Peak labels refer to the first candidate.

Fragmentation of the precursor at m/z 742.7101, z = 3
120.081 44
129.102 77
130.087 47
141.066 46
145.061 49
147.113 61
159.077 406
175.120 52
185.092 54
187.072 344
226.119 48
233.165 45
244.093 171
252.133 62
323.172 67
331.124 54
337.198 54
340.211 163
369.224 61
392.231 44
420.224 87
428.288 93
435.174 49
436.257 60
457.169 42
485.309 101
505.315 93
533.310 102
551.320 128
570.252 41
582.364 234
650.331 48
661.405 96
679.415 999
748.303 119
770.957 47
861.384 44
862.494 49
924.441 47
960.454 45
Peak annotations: -
Leading candidate: unknown
Precursor neutral mass: 2225.108 Da

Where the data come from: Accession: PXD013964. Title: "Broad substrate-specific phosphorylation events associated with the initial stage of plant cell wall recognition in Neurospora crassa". The origin of the sample is Neurospora crassa. MS instrument: Q Exactive.